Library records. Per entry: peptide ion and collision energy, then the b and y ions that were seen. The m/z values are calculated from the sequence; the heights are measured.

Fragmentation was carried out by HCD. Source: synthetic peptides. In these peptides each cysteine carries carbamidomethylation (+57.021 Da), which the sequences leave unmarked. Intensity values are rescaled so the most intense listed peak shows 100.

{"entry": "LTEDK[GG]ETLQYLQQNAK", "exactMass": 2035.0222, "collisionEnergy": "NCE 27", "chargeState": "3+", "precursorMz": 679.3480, "mz": [147.1128, 215.1390, 218.1499, 294.6586, 332.1928, 344.1816, 351.2007, 432.7323, 459.2086, 460.2514, 466.2220, 496.7616, 522.7640, 586.7933, 588.3100, 668.3250, 701.3940, 789.4177, 830.3890, 846.9312, 864.4574, 911.4525, 931.4367, 945.4656, 961.9763, 992.5160, 1044.5208, 1105.6000, 1172.5793, 1206.6477, 1335.6903, 1448.7268], "RelativeIntensity": [8, 41, 8, 3, 17, 2, 7, 9, 5, 28, 5, 6, 7, 11, 66, 8, 74, 9, 18, 11, 100, 21, 23, 2, 18, 42, 15, 11, 12, 10, 10, 1], "ann": ["y1", "b2", "y2", "y5²⁺", "y3", "b3", "y6²⁺", "y7²⁺", "b4", "y4", "b7²⁺", "y8²⁺", "b8²⁺", "b9²⁺", "y5", "b10²⁺", "y6", "y12²⁺", "b6", "y13²⁺", "y7", "y14²⁺", "b7", "b15²⁺", "y15²⁺", "y8", "b8", "y9", "b9", "y10", "y11", "b11"]}

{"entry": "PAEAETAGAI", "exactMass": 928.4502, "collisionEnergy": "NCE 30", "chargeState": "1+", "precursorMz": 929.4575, "mz": [169.0972, 298.1397, 369.1768, 498.2195, 599.2672, 670.3043, 727.3257, 798.3629], "RelativeIntensity": [30, 100, 78, 81, 38, 28, 16, 30], "ann": ["b2", "b3", "b4", "b5", "b6", "b7", "b8", "b9"]}

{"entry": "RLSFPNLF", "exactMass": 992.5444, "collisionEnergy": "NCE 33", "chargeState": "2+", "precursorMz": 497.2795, "mz": [166.0863, 270.1924, 279.1703, 301.1765, 357.2245, 414.7400, 490.2660, 504.2929, 715.3886, 828.4727], "RelativeIntensity": [22, 1, 6, 3, 4, 3, 1, 66, 100, 14], "ann": ["y1", "b2", "y2", "b5²⁺", "b3", "b7²⁺", "y4", "b4", "b6", "b7"]}

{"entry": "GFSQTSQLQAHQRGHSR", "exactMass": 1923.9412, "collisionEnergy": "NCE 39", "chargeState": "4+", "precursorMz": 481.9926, "mz": [175.1190, 205.0972, 262.1510, 292.1292, 293.1548, 306.6699, 316.8339, 370.6992, 397.2148, 399.2099, 439.2286, 456.2314, 468.9116, 474.7472, 538.7765, 584.2838, 595.3185, 612.3325, 623.3138, 659.3478, 702.8638, 735.3658, 753.3876, 817.4169], "RelativeIntensity": [27, 27, 9, 5, 5, 4, 2, 14, 2, 5, 33, 16, 3, 66, 80, 1, 100, 1, 1, 38, 69, 4, 68, 3], "ann": ["y1", "b2", "y2", "b3", "y7³⁺", "y5²⁺", "y8³⁺", "y6²⁺", "y10³⁺", "y3", "y7²⁺", "y4", "y12³⁺", "y8²⁺", "y9²⁺", "b16³⁺", "y10²⁺", "y5", "y16³⁺", "y11²⁺", "y12²⁺", "b13²⁺", "y13²⁺", "y14²⁺"]}